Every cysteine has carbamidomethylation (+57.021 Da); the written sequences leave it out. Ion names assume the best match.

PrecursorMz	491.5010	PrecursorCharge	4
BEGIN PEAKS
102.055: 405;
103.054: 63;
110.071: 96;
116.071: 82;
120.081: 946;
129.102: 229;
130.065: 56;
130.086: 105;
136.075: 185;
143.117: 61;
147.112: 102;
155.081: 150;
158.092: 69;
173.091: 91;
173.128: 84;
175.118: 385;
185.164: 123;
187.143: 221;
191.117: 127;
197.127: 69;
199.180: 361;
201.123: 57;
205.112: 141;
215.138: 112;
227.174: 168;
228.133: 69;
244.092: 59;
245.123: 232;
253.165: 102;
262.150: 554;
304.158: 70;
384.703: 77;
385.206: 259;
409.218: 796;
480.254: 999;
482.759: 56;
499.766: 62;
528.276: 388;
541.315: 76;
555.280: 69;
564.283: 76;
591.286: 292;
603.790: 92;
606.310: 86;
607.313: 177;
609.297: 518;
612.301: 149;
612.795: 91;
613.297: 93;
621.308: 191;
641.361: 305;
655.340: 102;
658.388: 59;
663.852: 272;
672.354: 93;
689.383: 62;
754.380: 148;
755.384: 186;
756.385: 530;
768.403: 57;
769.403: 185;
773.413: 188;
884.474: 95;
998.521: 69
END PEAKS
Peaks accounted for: 175.118 is y1, 262.150 is y2, 409.218 is y3, 205.112 is y3(2+), 480.254 is y4, 609.297 is y5, 528.276 is b4, 641.361 is b5, 756.385 is b6, 884.474 is b7, 998.521 is b8, 499.766 is b8(2+), 564.283 is b9(2+), 621.308 is b11(2+), 158.092 is y1-NH3, 245.123 is y2-NH3, 591.286 is y5-H2O, 253.165 is b2-NH3, 191.117 is b3-H2O(2+), 555.280 is b9-H2O(2+), 612.301 is b11-H2O(2+), 612.795 is b11-NH3(2+), 228.133 is int(GGL), 244.092 is int(NE), 102.055 is immonium E, 120.081 is immonium F, 613.297 is b11-NH3(2+) isotope
Rank 1: LREEIDKNEGGLEAFSR (0.99)
Modifications: none | Theoretical neutral mass: 1961.9807 Da | Intensity explained: 63% | Backbone bonds with an ion: 12 of 16 | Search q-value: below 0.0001 | Measured neutral mass: 1961.975 Da | Order taken from the database: L1-E4

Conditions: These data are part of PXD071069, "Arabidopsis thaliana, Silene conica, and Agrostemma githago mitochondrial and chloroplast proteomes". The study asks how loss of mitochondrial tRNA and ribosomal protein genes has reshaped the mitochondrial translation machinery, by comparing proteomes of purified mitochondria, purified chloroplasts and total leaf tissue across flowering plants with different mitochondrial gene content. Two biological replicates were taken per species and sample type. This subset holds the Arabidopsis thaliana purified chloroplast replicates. Sample details: organism: Arabidopsis thaliana; strain: Col-0; material: purified chloroplasts from rosette leaves; time: about 9 weeks after sowing; medium: potting mix, short day (10 h light); extract: PreOmics iST lysis, S-trap tryptic digest. The peptides come from proteins digested with trypsin. The peptide ions were fragmented by HCD; the mass spectrometer was Q Exactive HF.